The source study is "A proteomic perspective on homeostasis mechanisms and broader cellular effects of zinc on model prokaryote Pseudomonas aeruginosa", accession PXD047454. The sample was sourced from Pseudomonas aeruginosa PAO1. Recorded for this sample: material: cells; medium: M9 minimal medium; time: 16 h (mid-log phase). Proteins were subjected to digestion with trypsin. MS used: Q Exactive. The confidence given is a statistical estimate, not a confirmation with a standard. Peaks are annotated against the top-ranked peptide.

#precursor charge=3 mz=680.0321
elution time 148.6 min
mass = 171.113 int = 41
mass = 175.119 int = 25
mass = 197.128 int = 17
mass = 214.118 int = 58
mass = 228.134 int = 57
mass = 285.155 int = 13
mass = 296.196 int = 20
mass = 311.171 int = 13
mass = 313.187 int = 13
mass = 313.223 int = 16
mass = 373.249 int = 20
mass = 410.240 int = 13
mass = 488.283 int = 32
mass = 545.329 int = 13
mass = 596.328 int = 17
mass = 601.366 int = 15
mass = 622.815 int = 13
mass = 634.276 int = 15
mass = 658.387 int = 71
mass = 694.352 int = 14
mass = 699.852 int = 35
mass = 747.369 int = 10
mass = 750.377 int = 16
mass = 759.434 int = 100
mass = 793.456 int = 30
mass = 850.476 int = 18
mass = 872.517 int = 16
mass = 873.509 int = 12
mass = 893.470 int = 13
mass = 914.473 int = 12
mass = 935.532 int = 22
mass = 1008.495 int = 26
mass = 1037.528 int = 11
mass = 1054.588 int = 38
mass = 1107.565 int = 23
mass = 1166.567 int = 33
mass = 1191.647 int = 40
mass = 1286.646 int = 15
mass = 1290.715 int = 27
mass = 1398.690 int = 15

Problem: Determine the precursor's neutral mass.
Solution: Neutral mass = 3 × (m/z − 1.00728) = 2037.074 Da.

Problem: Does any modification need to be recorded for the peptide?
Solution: No modification to report.

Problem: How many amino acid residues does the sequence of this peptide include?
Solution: 18 residues in total.

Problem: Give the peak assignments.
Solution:
y1 175.119
y4 488.283
y5 601.366
y6 658.387
y7 759.434
y8 872.517
b2 228.134
b6 694.352
b9 1037.528
b10 1166.567

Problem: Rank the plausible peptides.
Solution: VQVEHTITEEITGIDVVR
Confidence in the match: near certain
Likely also present: VNVIDTPGHVDFTIEVER (3+), giving b2 214.118, b3 313.187, y7 893.470, y8 1008.495, y9 1107.565, y12 1398.690